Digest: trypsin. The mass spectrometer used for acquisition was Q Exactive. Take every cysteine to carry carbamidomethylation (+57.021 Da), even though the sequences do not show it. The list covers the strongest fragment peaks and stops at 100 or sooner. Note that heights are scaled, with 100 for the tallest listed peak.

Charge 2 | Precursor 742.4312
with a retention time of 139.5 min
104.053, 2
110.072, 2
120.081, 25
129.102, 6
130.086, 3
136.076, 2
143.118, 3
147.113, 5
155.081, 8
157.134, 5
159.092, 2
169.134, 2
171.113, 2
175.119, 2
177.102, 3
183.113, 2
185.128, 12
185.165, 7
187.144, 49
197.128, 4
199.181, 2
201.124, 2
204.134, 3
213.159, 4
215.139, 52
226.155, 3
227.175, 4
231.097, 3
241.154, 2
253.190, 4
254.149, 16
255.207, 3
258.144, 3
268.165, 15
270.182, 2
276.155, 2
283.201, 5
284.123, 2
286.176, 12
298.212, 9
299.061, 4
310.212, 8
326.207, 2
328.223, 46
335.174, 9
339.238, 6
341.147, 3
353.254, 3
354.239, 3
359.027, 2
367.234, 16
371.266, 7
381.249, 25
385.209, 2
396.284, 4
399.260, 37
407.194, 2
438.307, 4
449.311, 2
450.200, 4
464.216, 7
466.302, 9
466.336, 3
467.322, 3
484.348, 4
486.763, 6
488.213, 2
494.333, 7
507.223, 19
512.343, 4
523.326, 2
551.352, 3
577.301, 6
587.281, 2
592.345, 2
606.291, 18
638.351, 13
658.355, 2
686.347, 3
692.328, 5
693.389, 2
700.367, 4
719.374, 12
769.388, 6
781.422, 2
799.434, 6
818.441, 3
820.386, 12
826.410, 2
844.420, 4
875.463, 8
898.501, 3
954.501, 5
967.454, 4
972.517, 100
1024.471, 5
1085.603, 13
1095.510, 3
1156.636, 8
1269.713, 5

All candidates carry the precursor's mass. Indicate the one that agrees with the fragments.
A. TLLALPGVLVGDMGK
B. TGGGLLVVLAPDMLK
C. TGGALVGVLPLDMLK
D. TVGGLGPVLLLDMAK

A fits best. Count the b and y ions that match: 18 for A, 1 for B, 1 for C and 5 for D.

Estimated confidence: firm
Peak identities: 104.053 (imm(M)), 129.102 (y1-H2O), 130.086 (y1-NH3), 147.113 (y1), 155.081 (internal PG), 157.134 (internal LA-CO), 185.128 (internal LA), 185.165 (internal VL-CO), 187.144 (a2), 197.128 (b2-H2O), 199.181 (internal LL-CO), 204.134 (y2), 213.159 (internal VL), 215.139 (b2), 227.175 (internal LL), 254.149 (internal PGV), 268.165 (internal LPG), 270.182 (internal GVL), 298.212 (internal LLA), 310.212 (b3-H2O), 328.223 (b3), 335.174 (y3), 367.234 (internal LPGV), 371.266 (a4), 381.249 (b4-H2O), 385.209 (internal LVGD), 399.260 (b4), 450.200 (y4), 466.302 (internal PGVLV), 484.348 (a5), 486.763 (y10++), 494.333 (b5-H2O), 507.223 (y5), 512.343 (b5), 523.326 (internal PGVLVG), 606.291 (y6), 719.374 (y7), 818.441 (y8), 875.463 (y9), 954.501 (y10-H2O), 972.517 (y10), 1085.603 (y11), 1156.636 (y12), 1269.713 (y13)